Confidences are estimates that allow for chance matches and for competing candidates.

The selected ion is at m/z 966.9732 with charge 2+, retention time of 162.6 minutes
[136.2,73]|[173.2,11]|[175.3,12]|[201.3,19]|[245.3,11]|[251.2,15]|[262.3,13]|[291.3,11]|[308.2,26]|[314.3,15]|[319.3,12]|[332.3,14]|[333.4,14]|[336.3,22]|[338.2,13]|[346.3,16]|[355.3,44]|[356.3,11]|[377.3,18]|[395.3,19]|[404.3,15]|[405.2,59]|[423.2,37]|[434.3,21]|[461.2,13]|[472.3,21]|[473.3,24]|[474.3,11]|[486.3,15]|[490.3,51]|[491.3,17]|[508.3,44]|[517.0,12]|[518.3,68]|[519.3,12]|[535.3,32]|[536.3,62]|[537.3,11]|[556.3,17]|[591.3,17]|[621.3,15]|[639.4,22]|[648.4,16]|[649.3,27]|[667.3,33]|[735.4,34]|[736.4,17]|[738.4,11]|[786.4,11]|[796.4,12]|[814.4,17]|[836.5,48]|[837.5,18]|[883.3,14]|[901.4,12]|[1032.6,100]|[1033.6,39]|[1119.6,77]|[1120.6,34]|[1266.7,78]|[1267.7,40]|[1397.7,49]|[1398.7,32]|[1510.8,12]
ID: N[+0.9840]GYSLMFSPVTSLTTASR
Match probability: 98%
Modifications: deamidation on N1
Chemical formula: C84H133N21O29S
Error: +1.0 ppm
Bonds covered: 15 of 17
Measured neutral mass: 1931.932 Da
Fragment matches:
[136.2,73] = Imm-Y|[173.2,11] = b2+|[175.3,12] = y1+|[201.3,19] = n/a|[245.3,11] = n/a|[251.2,15] = n/a|[262.3,13] = y2+|[291.3,11] = n/a|[308.2,26] = a3+|[314.3,15] = n/a|[319.3,12] = n/a|[332.3,14] = n/a|[333.4,14] = y3+|[336.3,22] = b3+|[338.2,13] = n/a|[346.3,16] = n/a|[355.3,44] = n/a|[356.3,11] = n/a|[377.3,18] = n/a|[395.3,19] = n/a|[404.3,15] = n/a|[405.2,59] = b4-H2O+|[423.2,37] = b4+|[434.3,21] = y4+|[461.2,13] = n/a|[472.3,21] = n/a|[473.3,24] = n/a|[474.3,11] = n/a|[486.3,15] = n/a|[490.3,51] = n/a|[491.3,17] = n/a|[508.3,44] = a5+|[517.0,12] = y10++|[518.3,68] = b5-H2O+|[519.3,12] = n/a|[535.3,32] = y5+|[536.3,62] = b5+|[537.3,11] = b5+ 13C|[556.3,17] = n/a|[591.3,17] = n/a|[621.3,15] = n/a|[639.4,22] = a6+|[648.4,16] = y6+|[649.3,27] = b6-H2O+|[667.3,33] = b6+|[735.4,34] = y7+|[736.4,17] = y7+ 13C|[738.4,11] = n/a|[786.4,11] = a7+|[796.4,12] = b7-H2O+|[814.4,17] = b7+|[836.5,48] = y8+|[837.5,18] = y8+ 13C|[883.3,14] = b8-H2O+|[901.4,12] = b8+|[1032.6,100] = y10+|[1033.6,39] = y10+ 13C|[1119.6,77] = y11+|[1120.6,34] = y11+ 13C|[1266.7,78] = y12+|[1267.7,40] = y12+ 13C|[1397.7,49] = y13+|[1398.7,32] = n/a|[1510.8,12] = y14+

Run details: Proteins were proteolysed with trypsin. The method of fragmentation was HCD. Expect fragment mass errors of up to 0.5 m/z.